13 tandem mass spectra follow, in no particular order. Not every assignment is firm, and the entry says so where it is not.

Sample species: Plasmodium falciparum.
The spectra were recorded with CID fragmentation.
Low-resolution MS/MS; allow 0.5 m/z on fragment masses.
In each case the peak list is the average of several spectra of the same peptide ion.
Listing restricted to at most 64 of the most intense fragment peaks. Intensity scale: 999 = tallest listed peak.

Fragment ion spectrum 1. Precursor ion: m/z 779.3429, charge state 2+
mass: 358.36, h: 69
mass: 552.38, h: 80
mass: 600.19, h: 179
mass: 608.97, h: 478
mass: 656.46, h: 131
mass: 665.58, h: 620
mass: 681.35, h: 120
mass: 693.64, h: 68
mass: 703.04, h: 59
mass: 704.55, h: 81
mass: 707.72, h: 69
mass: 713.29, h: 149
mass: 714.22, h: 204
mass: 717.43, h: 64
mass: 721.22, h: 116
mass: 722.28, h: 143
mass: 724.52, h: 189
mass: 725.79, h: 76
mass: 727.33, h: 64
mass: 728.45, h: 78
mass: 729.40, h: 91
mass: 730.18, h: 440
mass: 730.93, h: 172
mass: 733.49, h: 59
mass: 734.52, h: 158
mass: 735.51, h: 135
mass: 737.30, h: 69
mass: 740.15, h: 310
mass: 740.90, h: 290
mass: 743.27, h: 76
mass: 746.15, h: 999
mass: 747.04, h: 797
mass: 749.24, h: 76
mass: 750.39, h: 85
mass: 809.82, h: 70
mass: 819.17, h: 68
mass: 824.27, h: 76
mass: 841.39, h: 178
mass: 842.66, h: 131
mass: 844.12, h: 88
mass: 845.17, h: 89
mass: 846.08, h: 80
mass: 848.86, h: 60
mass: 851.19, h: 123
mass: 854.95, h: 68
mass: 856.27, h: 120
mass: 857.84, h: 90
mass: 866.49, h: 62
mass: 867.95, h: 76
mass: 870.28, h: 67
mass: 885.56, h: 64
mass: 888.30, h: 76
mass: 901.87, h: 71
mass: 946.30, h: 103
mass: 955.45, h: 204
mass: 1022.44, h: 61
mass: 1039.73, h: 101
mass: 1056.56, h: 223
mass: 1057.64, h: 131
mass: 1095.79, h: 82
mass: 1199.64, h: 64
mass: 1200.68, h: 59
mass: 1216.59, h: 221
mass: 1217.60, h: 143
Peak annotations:
mz,ion
358.36,y4
552.38,y6 +GH
681.35,y7 +E
841.39,y8 +C[+57.0215]
955.45,y9 +N
1056.56,y10 +T
1216.59,y11 +C[+57.0215]
608.97,y11^2
665.58,y12^2 +I
717.43,b6
656.46,y12-H2O^2
1057.64,y10+i
1217.60,y11+i
Peptide: DIIC[+57.0215]TNC[+57.0215]EGHGGPK (99%)
Formula: C62H100N20O23S2; Theoretical neutral mass: 1556.6712 Da; Matched intensity: 27%; Bonds covered: 8 of 13; Order taken from the database: D1-I2, G9-H10, G11-K14

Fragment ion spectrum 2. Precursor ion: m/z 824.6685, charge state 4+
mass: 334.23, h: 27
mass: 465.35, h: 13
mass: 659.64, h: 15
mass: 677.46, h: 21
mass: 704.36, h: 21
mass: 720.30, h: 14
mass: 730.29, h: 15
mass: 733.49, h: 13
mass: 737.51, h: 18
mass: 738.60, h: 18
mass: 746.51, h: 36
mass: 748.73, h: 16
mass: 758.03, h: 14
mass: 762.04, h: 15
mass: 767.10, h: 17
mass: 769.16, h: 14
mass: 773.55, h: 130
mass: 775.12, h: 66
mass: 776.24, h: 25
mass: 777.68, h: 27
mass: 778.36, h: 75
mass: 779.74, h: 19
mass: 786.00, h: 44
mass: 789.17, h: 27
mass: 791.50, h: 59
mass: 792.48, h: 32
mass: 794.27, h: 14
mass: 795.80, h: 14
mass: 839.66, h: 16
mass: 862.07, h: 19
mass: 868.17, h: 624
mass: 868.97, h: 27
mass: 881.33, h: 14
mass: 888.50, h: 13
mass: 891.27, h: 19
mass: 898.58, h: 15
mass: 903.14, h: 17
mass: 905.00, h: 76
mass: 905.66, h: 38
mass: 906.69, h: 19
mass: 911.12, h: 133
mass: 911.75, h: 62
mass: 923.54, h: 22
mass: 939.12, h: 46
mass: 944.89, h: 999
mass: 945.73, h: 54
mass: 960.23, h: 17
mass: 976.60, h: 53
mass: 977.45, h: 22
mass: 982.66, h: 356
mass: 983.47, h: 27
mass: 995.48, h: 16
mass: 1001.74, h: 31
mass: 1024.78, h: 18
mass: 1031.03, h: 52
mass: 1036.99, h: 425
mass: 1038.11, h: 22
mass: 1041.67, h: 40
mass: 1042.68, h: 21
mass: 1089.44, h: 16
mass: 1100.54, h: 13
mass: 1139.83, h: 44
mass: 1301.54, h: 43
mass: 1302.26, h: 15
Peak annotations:
mz,ion
1041.67,y9
1139.83,y19^2
1301.54,y22^2 +PIL
868.17,y22^3
911.12,y23^3 +E
982.66,y25^3 +LT
1036.99,y26^3 +Y
905.66,b8
334.23,b3-H2O
677.46,b6-H2O
944.89,y24^3 or b16^2
906.69,b8+i
1042.68,y9+i
Peptide: STYLTEPILTEEHFNLTHKPVYDFSSVK (99%)
Formula: C152H227N35O47; Theoretical neutral mass: 3294.6449 Da; Matched intensity: 65%; Bonds covered: 7 of 27; Order taken from the database: S1-T2, L4-T5, P7-I8, T10-K19, P20-K28

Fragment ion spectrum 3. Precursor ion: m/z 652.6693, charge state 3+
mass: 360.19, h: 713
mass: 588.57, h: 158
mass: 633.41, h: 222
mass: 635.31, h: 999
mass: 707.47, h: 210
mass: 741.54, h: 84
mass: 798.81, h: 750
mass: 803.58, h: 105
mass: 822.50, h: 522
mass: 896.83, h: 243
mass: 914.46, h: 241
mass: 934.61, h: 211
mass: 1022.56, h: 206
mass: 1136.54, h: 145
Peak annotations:
mz,ion
360.19,y3 +VNK
1022.56,y9
1136.54,y10 +N
934.61,b8
798.81,b14^2
803.58,y7-H2O or b7-NH3
896.83,b16-H2O^2 or b16-NH3^2
Peptide: HDLQIVNNSNFNTVVNK (60%); alternatively anything else (40%)

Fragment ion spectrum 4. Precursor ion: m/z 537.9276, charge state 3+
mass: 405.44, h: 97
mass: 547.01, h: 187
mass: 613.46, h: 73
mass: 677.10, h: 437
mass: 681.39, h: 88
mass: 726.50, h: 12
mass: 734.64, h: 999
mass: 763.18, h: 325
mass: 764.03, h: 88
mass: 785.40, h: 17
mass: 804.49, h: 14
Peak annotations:
mz,ion
681.39,y5
405.44,y6^2 +K
547.01,y9^2 +IGL
677.10,y11^2 +EM
734.64,y12^2 +D
763.18,y13^2 +G
Peptide: SGDEMIGLKEYVDR (90%)
Formula: C68H110N18O25S; Theoretical neutral mass: 1610.7610 Da; Matched intensity: 91%; Bonds covered: 6 of 13; Order taken from the database: E4-M5, I6-L8, E10-R14

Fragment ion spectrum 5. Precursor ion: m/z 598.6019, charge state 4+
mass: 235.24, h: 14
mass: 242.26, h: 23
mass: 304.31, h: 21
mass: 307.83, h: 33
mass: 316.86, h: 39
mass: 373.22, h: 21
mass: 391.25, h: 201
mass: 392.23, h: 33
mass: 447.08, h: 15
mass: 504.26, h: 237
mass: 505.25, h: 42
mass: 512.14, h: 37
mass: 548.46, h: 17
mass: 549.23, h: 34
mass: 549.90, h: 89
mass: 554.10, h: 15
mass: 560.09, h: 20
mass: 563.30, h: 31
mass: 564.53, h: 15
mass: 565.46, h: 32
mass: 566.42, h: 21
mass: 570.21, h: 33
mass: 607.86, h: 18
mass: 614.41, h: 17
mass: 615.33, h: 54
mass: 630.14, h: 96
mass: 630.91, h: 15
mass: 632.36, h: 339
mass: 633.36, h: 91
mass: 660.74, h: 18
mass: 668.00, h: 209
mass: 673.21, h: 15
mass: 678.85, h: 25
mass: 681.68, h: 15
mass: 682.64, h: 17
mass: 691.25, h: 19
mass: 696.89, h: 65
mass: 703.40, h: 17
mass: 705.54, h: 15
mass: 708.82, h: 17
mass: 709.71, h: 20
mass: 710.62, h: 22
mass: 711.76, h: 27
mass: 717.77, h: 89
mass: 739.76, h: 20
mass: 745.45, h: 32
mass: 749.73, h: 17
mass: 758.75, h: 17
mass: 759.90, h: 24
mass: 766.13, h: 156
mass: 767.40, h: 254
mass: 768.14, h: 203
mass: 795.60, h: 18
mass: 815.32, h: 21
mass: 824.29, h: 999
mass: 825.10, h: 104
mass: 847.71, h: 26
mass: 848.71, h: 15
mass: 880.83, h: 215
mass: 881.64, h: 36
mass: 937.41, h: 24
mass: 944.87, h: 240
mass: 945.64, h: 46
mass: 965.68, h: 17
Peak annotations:
mz,ion
304.31,y2 +ER
391.25,y3 +S
504.26,y4 +I
632.36,y5 +Q
316.86,y5^2
745.45,y6 +L
717.77,y19^3
242.26,b2 +LK
767.40,b14^2
824.29,b15^2 +L
549.90,b15^3
880.83,b16^2 +L
944.87,b17^2 +Q
630.14,b17^3
668.00,b18^3 +I
615.33,y5-NH3
392.23,y3+i
505.25,y4+i
633.36,y5+i
Peptide: LKPITEGLLKPEVDLLQISER (99%)
Formula: C108H187N27O33; Theoretical neutral mass: 2390.3785 Da; Matched intensity: 70%; Bonds covered: 7 of 20; Order taken from the database: L1-K2, P3-D14, E20-R21

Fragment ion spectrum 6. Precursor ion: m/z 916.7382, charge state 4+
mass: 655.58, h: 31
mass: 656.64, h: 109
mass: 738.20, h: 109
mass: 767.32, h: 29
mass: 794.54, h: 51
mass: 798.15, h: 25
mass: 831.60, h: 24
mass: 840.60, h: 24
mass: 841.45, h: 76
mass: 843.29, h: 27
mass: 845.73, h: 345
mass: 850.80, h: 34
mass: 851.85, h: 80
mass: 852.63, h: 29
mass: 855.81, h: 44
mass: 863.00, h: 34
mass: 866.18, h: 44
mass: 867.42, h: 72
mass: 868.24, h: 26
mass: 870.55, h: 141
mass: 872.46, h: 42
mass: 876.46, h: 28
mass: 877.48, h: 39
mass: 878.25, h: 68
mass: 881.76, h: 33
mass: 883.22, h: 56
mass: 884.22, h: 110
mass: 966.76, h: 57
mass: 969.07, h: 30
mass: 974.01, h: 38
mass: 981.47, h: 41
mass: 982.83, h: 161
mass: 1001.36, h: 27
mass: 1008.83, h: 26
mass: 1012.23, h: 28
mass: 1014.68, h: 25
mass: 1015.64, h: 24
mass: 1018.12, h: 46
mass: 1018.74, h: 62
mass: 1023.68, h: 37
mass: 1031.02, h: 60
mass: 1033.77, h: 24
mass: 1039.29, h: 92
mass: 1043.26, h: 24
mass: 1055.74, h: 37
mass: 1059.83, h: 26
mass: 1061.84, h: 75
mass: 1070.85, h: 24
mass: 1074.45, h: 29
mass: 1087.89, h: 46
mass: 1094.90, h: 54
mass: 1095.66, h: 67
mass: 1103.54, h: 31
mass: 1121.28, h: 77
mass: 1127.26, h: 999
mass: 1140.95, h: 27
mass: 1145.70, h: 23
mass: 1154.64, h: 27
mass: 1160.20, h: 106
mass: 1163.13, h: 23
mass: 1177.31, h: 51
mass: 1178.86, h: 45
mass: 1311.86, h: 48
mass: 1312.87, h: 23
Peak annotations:
mz,ion
1311.86,y12
656.64,y12^2
738.20,y13^2 +Y
982.83,y17^2
1127.26,y30^3
1160.20,y31^3 +V
767.32,b8
1039.29,b19^2
1312.87,y12+i
Peptide: GEVPVDAVYEDDKVIAFNDIYPQAPVHIIVIPK (99%)
Formula: C171H263N39O50; Theoretical neutral mass: 3662.9236 Da; Matched intensity: 38%; Bonds covered: 7 of 32; Order taken from the database: G1-E2, P4-V8, Y9-A16, F17-D19, P22-K33

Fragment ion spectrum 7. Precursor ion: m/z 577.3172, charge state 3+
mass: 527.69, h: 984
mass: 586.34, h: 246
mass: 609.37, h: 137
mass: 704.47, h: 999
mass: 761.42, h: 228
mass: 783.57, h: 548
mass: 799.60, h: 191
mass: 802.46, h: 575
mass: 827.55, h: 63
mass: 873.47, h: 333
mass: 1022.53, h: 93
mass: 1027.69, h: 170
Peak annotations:
mz,ion
586.34,y9^2
1027.69,b9
783.57,b13-H2O^2
Peptide: LSKDDELLLQEWLK (60%); alternatively anything else (40%)

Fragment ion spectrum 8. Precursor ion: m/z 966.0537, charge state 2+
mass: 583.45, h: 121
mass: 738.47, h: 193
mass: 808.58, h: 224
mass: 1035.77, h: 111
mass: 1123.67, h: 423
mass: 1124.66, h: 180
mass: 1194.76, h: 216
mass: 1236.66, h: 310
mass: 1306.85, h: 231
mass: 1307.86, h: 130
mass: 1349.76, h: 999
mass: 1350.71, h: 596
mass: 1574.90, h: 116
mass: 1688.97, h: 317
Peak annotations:
mz,ion
808.58,y7
1035.77,y9 +QV
1306.85,y12 +LAS
738.47,b6
1123.67,b10
1236.66,b11 +I
1349.76,b12 +L
1574.90,b14 +PQ
1124.66,b10+i
1307.86,y12+i
1350.71,b12+i
Peptide: KYDAFLASQVILPQIPK (90%)
Formula: C92H147N21O24; Theoretical neutral mass: 1930.0928 Da; Matched intensity: 84%; Bonds covered: 7 of 16; Order taken from the database: K1-F5, A7-S8, Q9-V10, P13-Q14, I15-K17

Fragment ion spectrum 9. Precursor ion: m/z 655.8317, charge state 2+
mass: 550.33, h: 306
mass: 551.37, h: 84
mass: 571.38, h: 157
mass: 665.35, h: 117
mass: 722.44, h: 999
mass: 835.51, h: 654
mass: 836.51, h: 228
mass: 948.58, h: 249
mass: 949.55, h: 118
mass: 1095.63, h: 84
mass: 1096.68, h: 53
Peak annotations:
mz,ion
550.33,y4
665.35,y5 +D
722.44,y6 +G
835.51,y7 +L
948.58,y8 +I
1095.63,y9 +F
571.38,b5-H2O
551.37,y4+i
836.51,y7+i
949.55,y8+i
1096.68,y9+i
Peptide: NTFILGDPFMR (99%)
Formula: C60H91N15O16S; Theoretical neutral mass: 1309.6489 Da; Matched intensity: 100%; Bonds covered: 6 of 10; Order taken from the database: N1-T2, P8-R11

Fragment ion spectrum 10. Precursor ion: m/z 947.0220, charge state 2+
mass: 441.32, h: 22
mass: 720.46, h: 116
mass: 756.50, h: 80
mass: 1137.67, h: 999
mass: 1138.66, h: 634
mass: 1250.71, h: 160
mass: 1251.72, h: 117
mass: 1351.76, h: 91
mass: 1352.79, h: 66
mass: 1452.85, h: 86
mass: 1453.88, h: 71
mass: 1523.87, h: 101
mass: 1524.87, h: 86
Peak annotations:
mz,ion
1137.67,y9
1250.71,y10 +I
1351.76,y11 +T
1452.85,y12 +T
1523.87,y13 +A
441.32,b5
756.50,b8 +TTI
1138.66,y9+i
1251.72,y10+i
1352.79,y11+i
1453.88,y12+i
1524.87,y13+i
Peptide: AQGIATTIPEDLYFLIK (90%)
Formula: C89H141N19O26; Theoretical neutral mass: 1892.0295 Da; Matched intensity: 96%; Bonds covered: 5 of 16; Order taken from the database: A1-I4, P9-K17

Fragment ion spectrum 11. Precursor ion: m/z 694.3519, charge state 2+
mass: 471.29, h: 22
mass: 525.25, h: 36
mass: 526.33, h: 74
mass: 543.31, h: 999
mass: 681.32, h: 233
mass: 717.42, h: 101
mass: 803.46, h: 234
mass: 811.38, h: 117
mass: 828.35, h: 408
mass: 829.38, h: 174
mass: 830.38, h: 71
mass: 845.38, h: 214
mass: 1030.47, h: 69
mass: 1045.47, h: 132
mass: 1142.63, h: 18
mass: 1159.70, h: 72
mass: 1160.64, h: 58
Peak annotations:
mz,ion
543.31,y5
803.46,y7 +IF
1030.47,y9 +NL
1159.70,y10 +E
845.38,b7
525.25,y5-H2O
526.33,y5-NH3
1142.63,y10-NH3
681.32,b6-NH3
828.35,b7-NH3
829.38,b7-NH3+i
1160.64,y10+i
Peptide: NNENLIFPANNK (90%)
Formula: C60H94N18O20; Theoretical neutral mass: 1386.6892 Da; Matched intensity: 85%; Bonds covered: 4 of 11; Order taken from the database: N4-L5, I6-F7, P8-K12

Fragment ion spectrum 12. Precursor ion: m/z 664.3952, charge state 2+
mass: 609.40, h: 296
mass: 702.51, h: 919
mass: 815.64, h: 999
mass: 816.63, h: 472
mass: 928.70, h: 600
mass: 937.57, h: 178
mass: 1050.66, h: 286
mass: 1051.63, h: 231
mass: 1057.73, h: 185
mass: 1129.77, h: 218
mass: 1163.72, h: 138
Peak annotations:
mz,ion
702.51,y6
815.64,y7 +L
928.70,y8 +L
1057.73,y9 +E
609.40,b6-NH3
937.57,b9-H2O
1050.66,b10-H2O
1163.72,b11-H2O
816.63,y7+i
Peptide: QAAELLESIILK (90%)
Formula: C60H106N14O19; Theoretical neutral mass: 1326.7759 Da; Matched intensity: 90%; Bonds covered: 4 of 11; Order taken from the database: Q1-A3, E7-K12

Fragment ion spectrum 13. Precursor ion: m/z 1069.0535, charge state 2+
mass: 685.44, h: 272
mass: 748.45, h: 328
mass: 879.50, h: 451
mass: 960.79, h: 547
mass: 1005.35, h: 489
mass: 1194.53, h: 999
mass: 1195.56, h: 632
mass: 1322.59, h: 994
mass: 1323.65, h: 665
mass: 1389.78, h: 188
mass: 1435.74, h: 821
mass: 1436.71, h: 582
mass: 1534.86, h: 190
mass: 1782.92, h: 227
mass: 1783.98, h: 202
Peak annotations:
mz,ion
748.45,y6
879.50,y7 +M
1194.53,y10 +DSI
1322.59,y11 +K
1435.74,y12 +I
1534.86,y13 +V
1389.78,b12
1782.92,b15 +YTE
960.79,b16^2 +H
685.44,b6-NH3
1195.56,y10+i
1323.65,y11+i
1436.71,y12+i
1783.98,b15+i
Peptide: VFLENVIKDSIMYTEHAK (90%)
Formula: C97H153N23O29S; Theoretical neutral mass: 2136.0925 Da; Matched intensity: 94%; Bonds covered: 8 of 17; Order taken from the database: V1-N5, D9-I11, Y13-E15, A17-K18